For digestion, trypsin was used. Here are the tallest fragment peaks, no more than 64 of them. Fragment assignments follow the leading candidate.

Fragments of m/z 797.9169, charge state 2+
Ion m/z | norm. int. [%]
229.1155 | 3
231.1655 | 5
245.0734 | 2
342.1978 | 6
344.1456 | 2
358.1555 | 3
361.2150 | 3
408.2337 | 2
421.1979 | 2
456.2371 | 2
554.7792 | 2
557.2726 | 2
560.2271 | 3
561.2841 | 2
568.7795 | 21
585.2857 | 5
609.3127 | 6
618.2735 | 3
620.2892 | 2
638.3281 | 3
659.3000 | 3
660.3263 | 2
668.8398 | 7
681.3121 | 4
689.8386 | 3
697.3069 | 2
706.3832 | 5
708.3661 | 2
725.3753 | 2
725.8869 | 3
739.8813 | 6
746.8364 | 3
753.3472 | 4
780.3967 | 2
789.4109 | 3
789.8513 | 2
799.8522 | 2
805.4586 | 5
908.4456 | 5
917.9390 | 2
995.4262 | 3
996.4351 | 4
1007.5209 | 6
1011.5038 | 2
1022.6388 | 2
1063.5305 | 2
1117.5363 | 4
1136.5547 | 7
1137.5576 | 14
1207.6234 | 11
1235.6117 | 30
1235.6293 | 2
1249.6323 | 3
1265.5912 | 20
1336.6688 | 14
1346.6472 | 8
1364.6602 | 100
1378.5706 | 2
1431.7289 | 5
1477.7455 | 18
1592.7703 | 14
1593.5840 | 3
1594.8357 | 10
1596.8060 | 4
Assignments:
231.1655 → y2 +IV
229.1155 → b2 +VE
456.2371 → b5 +AGV
706.3832 → b7 +LH
805.4586 → b8 +V
1007.5209 → b10 +SD
1136.5547 → b11 +E
568.7795 → b11^2+
1235.6293 → b12 +V
1364.6602 → b13 +E
1477.7455 → b14 +I
342.1978 → y3-18
561.2841 → y10-18^2+
609.3127 → b12-18^2+
1346.6472 → b13-18
1207.6234 → a12
1336.6688 → a13
789.4109 → precursor-17^2+
245.0734 → int DE
344.1456 → int DEV
Best candidate: VEAGVLHVSDEVEIV (prob. 99%)
Formula: C70H115N17O25; Calculated monoisotopic mass: 1593.8250 Da; Mass error: -3.6 ppm; Explained intensity: 52%; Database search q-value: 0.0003; Cleavage: one end was not made by the enzyme; Order taken from the database: V1-E2, A3-V5, L6-H7, S9-D10